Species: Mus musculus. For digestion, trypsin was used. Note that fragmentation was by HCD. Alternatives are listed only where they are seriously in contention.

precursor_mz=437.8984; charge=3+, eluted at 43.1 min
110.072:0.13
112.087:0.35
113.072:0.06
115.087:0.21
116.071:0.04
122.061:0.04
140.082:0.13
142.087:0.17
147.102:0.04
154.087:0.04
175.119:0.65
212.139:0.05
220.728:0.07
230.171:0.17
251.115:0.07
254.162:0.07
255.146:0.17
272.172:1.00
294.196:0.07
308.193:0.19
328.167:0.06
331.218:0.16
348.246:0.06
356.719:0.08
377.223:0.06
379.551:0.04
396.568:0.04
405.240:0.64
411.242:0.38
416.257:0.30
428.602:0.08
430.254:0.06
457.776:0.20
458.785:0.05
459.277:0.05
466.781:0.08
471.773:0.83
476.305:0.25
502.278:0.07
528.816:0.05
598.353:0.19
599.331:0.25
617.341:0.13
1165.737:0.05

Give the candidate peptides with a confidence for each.
- (tmt)-TQRPFT(ph)PR, probability 99%

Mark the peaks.
y2 (272.172); b6-H3PO4 2+ (471.773); y1 (175.119); prec-H3PO4 3+ (405.240); imm R-NH3 (112.087); y5-H3PO4 (599.331); b3-NH3 (598.353); b3 2+ (308.193); tag ion (230.171); y2-NH3 (255.146); b1 (331.218); b4 2+ (356.719); y4-H3PO4 (502.278); y2-H2O (254.162); b5 2+ (430.254); b2 (459.277)